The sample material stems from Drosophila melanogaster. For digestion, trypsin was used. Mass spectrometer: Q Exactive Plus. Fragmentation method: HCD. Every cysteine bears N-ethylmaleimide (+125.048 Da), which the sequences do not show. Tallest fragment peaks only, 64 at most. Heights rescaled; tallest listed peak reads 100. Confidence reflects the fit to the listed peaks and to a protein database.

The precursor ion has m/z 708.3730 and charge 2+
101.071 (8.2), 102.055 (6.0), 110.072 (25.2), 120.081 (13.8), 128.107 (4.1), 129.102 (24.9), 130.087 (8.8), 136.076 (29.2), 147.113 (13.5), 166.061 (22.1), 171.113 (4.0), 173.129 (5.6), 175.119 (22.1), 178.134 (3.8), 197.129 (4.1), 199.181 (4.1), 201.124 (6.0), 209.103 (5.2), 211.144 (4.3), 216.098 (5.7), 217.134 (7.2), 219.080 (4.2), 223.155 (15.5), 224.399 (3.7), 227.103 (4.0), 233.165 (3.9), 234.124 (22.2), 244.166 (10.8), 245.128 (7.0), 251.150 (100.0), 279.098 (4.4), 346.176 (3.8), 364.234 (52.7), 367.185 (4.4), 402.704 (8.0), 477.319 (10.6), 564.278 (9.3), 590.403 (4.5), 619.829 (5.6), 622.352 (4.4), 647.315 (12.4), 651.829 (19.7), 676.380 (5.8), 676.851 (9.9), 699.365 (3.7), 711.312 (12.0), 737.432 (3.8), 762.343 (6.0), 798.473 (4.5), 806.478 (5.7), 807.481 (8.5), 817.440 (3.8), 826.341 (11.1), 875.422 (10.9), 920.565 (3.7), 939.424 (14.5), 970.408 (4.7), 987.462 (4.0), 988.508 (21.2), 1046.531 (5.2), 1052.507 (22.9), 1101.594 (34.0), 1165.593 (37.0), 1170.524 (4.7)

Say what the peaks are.
175.12 [y1 +R] | 564.28 [y4 +PYE] | 711.31 [y5 +M[+15.9949]] | 826.34 [y6 +D] | 939.42 [y7 +L] | 1052.51 [y8 +L] | 1165.59 [y9 +L] | 651.83 [y10++ +H] | 251.15 [b2 +LH] | 364.23 [b3 +L] | 477.32 [b4 +L] | 590.40 [b5 +L] | 647.32 [y5-CH4SO] | 762.34 [y6-CH4SO] | 875.42 [y7-CH4SO] | 988.51 [y8-CH4SO] | 1101.59 [y9-CH4SO] | 619.83 [y10-CH4SO++] | 223.16 [a2] | 699.37 [precursor-H2O++] | 102.06 [immonium E] | 110.07 [immonium H] | 136.08 [immonium Y]

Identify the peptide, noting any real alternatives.
LHLLLDM[+15.9949]PYER - 99%

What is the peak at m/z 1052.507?
It is y8 at m/z 1052.507: the last 8 residues (LLDMPYER), charge 1+.